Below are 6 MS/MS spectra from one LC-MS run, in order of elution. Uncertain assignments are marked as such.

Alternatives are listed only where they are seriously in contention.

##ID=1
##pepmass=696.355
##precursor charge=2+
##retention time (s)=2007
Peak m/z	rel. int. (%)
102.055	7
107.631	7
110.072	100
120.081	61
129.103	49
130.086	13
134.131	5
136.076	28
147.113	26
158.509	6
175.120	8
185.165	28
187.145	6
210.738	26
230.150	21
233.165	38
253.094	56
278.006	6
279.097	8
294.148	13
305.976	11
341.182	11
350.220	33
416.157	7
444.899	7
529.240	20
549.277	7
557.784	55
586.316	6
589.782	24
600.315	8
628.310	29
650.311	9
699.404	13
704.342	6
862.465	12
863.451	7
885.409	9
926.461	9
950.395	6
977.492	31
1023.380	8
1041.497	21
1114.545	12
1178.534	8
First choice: IVHDYLVQEM(ox)K selected as M+1
How sure: confident
Alternatives: n/a
Explained intensity: 65%
Ion assignments: 147.113 is y(1), 294.148 is y(2), 650.311 is y(5), 926.461 is y(7), 1041.497 is y(8), 1178.534 is y(9), 589.782 is y(9)++, 350.220 is b(3), 628.310 is b(5), 549.277 is b(9)++, 129.103 is y(1)-H2O, 130.086 is y(1)-NH3, 230.150 is y(2)-CH4SO, 586.316 is y(5)-CH4SO, 699.404 is y(6)-CH4SO, 862.465 is y(7)-CH4SO, 977.492 is y(8)-CH4SO, 557.784 is y(9)-CH4SO++, 185.165 is a(2), 600.315 is a(5), 416.157 is int. HDY, 529.240 is int. HDYL, 102.055 is imm. E, 110.072 is imm. H, 136.076 is imm. Y

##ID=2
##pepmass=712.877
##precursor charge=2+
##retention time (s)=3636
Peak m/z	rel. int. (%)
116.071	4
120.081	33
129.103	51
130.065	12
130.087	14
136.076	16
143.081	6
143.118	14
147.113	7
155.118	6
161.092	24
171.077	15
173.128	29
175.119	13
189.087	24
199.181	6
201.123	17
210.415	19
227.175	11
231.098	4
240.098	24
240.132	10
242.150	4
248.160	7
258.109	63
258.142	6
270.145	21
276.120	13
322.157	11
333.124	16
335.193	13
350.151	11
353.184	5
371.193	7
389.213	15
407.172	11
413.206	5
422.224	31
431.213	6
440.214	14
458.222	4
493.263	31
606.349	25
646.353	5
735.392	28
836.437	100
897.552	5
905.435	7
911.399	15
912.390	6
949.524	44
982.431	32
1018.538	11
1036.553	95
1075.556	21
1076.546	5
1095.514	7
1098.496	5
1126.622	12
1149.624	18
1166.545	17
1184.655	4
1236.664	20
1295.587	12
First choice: TSSLSITEIASSTK
How sure: confident
Alternatives: n/a
Explained intensity: 60%
Ion assignments: 147.113 is y(1), 248.160 is y(2), 335.193 is y(3), 422.224 is y(4), 493.263 is y(5), 606.349 is y(6), 735.392 is y(7), 836.437 is y(8), 949.524 is y(9), 1036.553 is y(10), 1236.664 is y(12), 189.087 is b(2), 276.120 is b(3), 129.103 is y(1)-H2O, 130.087 is y(1)-NH3, 1018.538 is y(10)-H2O, 171.077 is b(2)-H2O, 258.109 is b(3)-H2O, 371.193 is b(4)-H2O, 458.222 is b(5)-H2O, 161.092 is a(2), 173.128 is int. SL-CO, 201.123 is int. SL, 231.098 is int. TE, 431.213 is int. SITE

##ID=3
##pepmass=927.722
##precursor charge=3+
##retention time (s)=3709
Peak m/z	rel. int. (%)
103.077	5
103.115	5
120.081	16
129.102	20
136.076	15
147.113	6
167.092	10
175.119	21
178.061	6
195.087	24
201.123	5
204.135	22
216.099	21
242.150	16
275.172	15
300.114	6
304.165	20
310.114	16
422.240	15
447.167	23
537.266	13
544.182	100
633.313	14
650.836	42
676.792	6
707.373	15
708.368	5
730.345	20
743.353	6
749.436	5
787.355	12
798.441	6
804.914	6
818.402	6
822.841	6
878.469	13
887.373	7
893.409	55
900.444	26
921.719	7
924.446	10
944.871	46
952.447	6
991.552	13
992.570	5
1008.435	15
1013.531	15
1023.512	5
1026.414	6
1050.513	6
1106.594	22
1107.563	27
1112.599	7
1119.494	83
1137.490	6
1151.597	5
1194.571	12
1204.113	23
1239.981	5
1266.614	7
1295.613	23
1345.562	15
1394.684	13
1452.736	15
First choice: C(pyrocam)REDFRFTQEYEEDYPNTNER
How sure: possible
Alternatives: n/a
Ion assignments: 175.119 is y(1), 304.165 is y(2), 730.345 is y(6), 893.409 is y(7), 1008.435 is y(8), 1137.490 is y(9), 1119.494 is y(17)++, 300.114 is b(2), 544.182 is b(4), 676.792 is b(10)++, 822.841 is b(12)++, 887.373 is b(13)++, 944.871 is b(14)++, 1026.414 is b(15)++, 921.719 is p-H2O+++, 216.099 is int. NT, 120.081 is imm. F, 136.076 is imm. Y

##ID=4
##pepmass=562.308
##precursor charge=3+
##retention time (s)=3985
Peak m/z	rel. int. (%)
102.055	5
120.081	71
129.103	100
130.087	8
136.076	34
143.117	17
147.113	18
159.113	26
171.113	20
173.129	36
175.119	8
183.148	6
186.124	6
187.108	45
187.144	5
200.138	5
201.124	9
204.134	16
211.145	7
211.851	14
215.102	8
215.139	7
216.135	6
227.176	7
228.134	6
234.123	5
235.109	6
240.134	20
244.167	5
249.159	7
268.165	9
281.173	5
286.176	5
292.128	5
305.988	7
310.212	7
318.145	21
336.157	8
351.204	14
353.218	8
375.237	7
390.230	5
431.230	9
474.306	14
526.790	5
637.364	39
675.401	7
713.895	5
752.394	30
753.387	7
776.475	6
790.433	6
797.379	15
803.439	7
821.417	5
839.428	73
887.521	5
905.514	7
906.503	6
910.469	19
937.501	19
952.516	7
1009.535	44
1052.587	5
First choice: EKLNFFESKPLFGK selected as M+1
How sure: confident
Alternatives: n/a
Explained intensity: 35%
Ion assignments: 147.113 is y(1), 204.134 is y(2), 351.204 is y(3), 281.173 is y(5)++, 776.475 is y(7), 905.514 is y(8), 1052.587 is y(9), 526.790 is y(9)++, 713.895 is y(12)++, 129.103 is y(1)-H2O, 130.087 is y(1)-NH3, 186.124 is y(2)-H2O, 187.108 is y(2)-NH3, 240.134 is b(2)-H2O, 353.218 is b(3)-H2O, 102.055 is a(1), 120.081 is imm. F

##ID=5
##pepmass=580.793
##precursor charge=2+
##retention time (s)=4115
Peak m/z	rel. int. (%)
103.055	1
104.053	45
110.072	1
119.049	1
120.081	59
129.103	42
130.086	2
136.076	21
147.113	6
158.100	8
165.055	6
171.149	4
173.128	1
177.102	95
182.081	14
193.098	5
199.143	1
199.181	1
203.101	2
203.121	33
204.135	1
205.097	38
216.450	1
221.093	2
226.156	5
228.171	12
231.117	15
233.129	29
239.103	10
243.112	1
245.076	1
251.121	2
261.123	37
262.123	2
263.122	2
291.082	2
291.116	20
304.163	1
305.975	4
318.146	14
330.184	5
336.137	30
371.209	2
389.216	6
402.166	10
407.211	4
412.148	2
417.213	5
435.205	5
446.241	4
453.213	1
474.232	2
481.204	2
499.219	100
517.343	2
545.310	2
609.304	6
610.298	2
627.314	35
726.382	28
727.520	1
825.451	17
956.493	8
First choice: GFMVVKPYGY
How sure: confident
Alternatives: n/a
Explained intensity: 83%
Ion assignments: 182.081 is y(1), 239.103 is y(2), 402.166 is y(3), 499.219 is y(4), 627.314 is y(5), 726.382 is y(6), 825.451 is y(7), 956.493 is y(8), 205.097 is b(2), 336.137 is b(3), 435.205 is b(4), 221.093 is y(2)-H2O, 371.209 is b(7)-H2O++, 177.102 is a(2), 407.211 is a(4), 171.149 is int. VV-CO, 199.143 is int. VV, 203.121 is int. MV-CO, 226.156 is int. KP, 228.171 is int. VK, 231.117 is int. MV, 233.129 is int. PY-CO, 261.123 is int. PY, 318.146 is int. PYG, 330.184 is int. MVV, 389.216 is int. KPY, 446.241 is int. KPYG, 104.053 is imm. M, 120.081 is imm. F, 136.076 is imm. Y

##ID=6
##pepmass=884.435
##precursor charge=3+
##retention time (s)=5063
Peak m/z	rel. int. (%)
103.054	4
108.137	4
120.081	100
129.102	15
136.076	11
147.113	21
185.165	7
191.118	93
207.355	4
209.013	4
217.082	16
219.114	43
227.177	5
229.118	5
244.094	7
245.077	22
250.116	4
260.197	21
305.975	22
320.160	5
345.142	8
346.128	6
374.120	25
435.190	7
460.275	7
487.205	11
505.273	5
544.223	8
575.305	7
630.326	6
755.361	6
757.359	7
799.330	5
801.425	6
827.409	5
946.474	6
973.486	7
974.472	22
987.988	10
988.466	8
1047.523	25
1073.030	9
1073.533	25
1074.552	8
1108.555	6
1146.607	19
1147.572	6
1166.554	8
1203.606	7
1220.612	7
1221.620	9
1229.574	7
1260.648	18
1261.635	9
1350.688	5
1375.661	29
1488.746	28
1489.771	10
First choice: AFTDAGIDEEIIDNVTNEKDAEIK selected as M+1
How sure: confident
Alternatives: n/a
Explained intensity: 73%
Ion assignments: 147.113 is y(1), 260.197 is y(2), 460.275 is y(4), 575.305 is y(5), 946.474 is y(8), 1047.523 is y(9), 1146.607 is y(10), 1260.648 is y(11), 1375.661 is y(12), 1488.746 is y(13), 801.425 is y(14)++, 987.988 is y(17)++, 1073.030 is y(19)++, 1108.555 is y(20)++, 219.114 is b(2), 320.160 is b(3), 435.190 is b(4), 129.102 is y(1)-H2O, 191.118 is a(2), 217.082 is int. TD, 227.177 is int. II, 229.118 is int. ID, 244.094 is int. NE, 245.077 is int. DE, 345.142 is int. TNE, 374.120 is int. DEE, 487.205 is int. IDEE, 120.081 is imm. F, 1073.533 is y(19)++ iso1

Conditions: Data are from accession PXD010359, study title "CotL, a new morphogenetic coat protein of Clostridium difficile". The sample is from Clostridioides difficile 630. The study characterises CotL, a spore coat protein of Clostridioides difficile needed for assembly of the spore coat and exosporium. Shotgun proteomics of purified spores was used to identify spore proteins. Only one run, from strain 630 spores, is deposited here. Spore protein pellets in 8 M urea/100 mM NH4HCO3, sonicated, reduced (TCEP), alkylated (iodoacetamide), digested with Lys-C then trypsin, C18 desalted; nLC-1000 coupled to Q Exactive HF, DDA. Experimental condition: strain: 630; material: spores; extract: total spore proteins, urea 8 M. The proteins had been digested by trypsin. Spectra were recorded on Q Exactive HF using HCD fragmentation.